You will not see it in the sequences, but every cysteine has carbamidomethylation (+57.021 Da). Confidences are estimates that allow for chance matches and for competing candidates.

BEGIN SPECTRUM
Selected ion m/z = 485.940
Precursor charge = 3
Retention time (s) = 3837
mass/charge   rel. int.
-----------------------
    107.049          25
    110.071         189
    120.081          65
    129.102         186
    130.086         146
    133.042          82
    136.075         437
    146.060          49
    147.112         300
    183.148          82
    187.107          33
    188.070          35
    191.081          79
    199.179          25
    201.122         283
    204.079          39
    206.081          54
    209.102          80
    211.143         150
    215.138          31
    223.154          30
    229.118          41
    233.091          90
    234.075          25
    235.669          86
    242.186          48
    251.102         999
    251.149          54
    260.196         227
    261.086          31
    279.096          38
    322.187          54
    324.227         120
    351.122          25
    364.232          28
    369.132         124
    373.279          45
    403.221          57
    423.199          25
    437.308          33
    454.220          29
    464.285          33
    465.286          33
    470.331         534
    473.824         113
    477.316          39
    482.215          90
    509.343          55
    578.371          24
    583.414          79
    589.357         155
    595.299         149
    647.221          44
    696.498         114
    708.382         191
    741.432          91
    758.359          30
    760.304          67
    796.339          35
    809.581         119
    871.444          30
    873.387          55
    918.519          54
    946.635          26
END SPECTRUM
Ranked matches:
#1 DYCAHLLIPLLK, 99%
Elemental formula: C68H110N16O17S
Calculated mass: 1454.7956 Da
Matched intensity: 75%
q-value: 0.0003
Protein: NADH dehydrogenase [ubiquinone] 1 beta subcomplex subunit 7 (LOC116291899, A0A6P8HEY6)
Location: 27-38
Measured neutral mass: 1454.798 Da
Annotated peaks: 251.102 is a2+; 470.331 is y4+; 136.075 is imm. Y; 147.112 is y1+; 260.196 is y2+; 110.071 is imm. H; 129.102 is y1-H2O+; 589.357 is y10++; 211.143 is int. IP; 130.086 is y1-NH3+; 369.132 is int. CAH; 324.227 is int. LIP; 809.581 is y7+; 696.498 is y6+; 473.824 is y8++; 482.215 is int. CAHL; 235.669 is y4++; 183.148 is int. IP-CO; 133.042 is imm. C(cam); 209.102 is int. AH; 583.414 is y5+; 760.304 is b6+; 873.387 is b7+; 509.343 is y9++; 322.187 is int. AHL; 251.149 is int. HL; 242.186 is y2-H2O+; 373.279 is y3+; 647.221 is b5+; 477.316 is int. HLLI; 279.096 is b2+; 437.308 is int. LLIP; 261.086 is b2-H2O+; 223.154 is int. HL-CO; 364.232 is int. HLL; 946.635 is y8+

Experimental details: The sample was taken from Actinia fragacea. Conditions of this sample: extract: SDT buffer protein extract, trypsin digest. Proteolysis was carried out with trypsin. The measurements were made on Q Exactive HF.